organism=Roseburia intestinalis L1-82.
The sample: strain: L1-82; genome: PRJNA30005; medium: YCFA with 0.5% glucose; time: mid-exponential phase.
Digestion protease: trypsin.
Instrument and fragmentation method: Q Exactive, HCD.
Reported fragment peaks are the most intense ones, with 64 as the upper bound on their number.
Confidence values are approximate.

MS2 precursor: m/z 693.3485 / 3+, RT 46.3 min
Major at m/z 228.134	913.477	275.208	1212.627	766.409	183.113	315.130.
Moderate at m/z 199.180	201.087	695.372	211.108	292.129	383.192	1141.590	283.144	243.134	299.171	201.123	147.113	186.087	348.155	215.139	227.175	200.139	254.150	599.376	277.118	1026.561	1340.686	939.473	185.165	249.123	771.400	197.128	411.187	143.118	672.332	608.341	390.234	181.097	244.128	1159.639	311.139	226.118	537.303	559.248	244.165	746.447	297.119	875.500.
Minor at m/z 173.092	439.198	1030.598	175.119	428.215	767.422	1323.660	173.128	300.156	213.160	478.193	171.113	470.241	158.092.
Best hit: LNAEFYQADIFASAFDKK
Chance of being right: 99%
Molecular formula: C97H140N22O29
Precursor error: +3.9 ppm
Bonds covered: 15 of 17
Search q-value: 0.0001
Organism: Roseburia intestinalis
Measured neutral mass: 2077.024 Da
Stretches of unproven order: L1-N2, F5-Y6
What each peak is: 147.113 y1, 275.208 y2, 390.234 y3, 537.303 y4, 608.341 y5, 695.372 y6, 766.409 y7, 913.477 y8, 1026.561 y9, 1141.590 y10, 1212.627 y11, 1340.686 y12, 228.134 b2, 299.171 b3, 428.215 b4, 1323.660 y12-17, 211.108 b2-17, 411.187 b4-17, 200.139 a2, 158.092 internal NA-28, 173.092 internal AE-28, 186.087 internal NA, 201.087 internal AE, 244.128 internal DK, 249.123 internal EF-28, 277.118 internal EF, 283.144 internal FY-28, 292.129 internal YQ, 297.119 internal NAE-18, 300.156 internal ADI, 311.139 internal FY, 315.130 internal NAE, 348.155 internal AEF, 439.198 internal FYQ, 478.193 internal YQAD